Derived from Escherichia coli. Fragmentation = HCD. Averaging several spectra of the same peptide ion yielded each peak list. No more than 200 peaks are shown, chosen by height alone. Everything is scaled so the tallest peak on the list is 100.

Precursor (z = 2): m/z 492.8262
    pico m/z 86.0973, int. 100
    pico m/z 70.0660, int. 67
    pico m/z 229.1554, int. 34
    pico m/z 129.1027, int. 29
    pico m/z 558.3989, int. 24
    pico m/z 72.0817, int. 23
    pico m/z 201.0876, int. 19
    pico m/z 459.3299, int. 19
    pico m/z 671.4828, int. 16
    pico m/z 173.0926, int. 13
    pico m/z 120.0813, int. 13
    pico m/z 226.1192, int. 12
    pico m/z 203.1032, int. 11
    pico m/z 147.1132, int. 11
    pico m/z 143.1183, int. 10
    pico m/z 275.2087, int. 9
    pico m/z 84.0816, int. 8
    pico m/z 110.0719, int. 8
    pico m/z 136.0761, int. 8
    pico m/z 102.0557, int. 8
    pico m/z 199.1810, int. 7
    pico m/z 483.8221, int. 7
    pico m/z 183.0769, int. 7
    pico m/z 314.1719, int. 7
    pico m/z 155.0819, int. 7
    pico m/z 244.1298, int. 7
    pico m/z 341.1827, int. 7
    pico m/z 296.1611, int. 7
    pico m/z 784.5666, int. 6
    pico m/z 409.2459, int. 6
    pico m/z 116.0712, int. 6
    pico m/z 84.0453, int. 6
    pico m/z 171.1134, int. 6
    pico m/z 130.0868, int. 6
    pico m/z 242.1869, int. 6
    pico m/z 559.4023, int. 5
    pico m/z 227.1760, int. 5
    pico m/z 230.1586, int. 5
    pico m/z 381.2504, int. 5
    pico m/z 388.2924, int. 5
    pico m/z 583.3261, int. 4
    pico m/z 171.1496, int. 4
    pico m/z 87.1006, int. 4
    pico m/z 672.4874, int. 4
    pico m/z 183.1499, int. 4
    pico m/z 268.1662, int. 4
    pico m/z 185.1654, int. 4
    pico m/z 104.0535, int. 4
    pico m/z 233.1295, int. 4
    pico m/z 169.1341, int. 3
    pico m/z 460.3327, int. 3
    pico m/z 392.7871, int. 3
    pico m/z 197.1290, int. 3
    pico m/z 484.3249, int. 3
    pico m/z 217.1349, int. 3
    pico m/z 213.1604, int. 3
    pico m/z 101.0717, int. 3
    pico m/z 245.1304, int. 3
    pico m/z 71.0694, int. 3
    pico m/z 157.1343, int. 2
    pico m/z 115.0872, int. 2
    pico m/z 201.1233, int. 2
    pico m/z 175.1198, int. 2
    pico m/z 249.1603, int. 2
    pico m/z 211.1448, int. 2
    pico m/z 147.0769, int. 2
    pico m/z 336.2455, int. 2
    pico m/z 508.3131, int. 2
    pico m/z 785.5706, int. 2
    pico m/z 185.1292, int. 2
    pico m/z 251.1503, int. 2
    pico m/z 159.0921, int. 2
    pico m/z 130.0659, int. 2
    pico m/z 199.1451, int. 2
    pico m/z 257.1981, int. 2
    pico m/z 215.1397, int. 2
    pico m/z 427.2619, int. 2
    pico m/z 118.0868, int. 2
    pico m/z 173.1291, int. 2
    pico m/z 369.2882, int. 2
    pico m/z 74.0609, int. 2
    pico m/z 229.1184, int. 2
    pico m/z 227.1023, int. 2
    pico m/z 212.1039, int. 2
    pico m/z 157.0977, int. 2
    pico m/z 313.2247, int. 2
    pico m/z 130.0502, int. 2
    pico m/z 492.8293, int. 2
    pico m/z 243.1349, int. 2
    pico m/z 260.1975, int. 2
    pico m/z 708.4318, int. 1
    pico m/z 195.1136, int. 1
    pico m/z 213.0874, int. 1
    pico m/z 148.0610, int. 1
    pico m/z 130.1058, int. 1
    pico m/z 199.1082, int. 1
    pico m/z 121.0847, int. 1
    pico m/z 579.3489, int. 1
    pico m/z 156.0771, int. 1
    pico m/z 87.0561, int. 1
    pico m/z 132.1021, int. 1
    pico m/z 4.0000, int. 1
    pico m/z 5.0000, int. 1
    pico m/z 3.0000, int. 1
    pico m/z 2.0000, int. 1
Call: EALLVALKK, probability 0.99
Modified residues: none
Formula: C46H85N11O12
Monoisotopic mass: 983.6379 Da
Organism: Escherichia coli
Stretches of unproven order: E1-A2
Peak identities: y1 (147.1132) | y2 (275.2087) | y3 (388.2924) | y4 (459.3299) | y5 (558.3989) | y6 (671.4828) | y6^2 (336.2455) | y7 (784.5666) | y7^2 (392.7871) | b2 (201.0876) | b3 (314.1719) | y1-H2O (129.1027) | y1-NH3 (130.0868) | y2-H2O (257.1981) | b2-H2O (183.0769) | b3-H2O (296.1611) | b4-H2O (409.2459) | b5-H2O (508.3131) | b6-H2O (579.3489) | a1 (102.0557) | a2 (173.0926) | p-H2O^2 (483.8221) | p^2 (492.8293) | VA-CO internal (143.1183) | AL-CO internal (157.1343) | VA internal (171.1134) | AL internal (185.1292) | LV-CO internal (185.1654) | LL-CO internal (199.1810) | LV internal (213.1604) | LL internal (227.1760) | LK internal (242.1869) | ALK internal (313.2247) | imm. V (72.0817) | imm. E-H2O (84.0453) | imm. K-NH3 (84.0816) | imm. L/I (86.0973) | imm. L/I iso1 (87.1006) | y4 iso1 (460.3327) | p-H2O^2 iso1 (484.3249) | y5 iso1 (559.4023) | y6 iso1 (672.4874) | y7 iso1 (785.5706)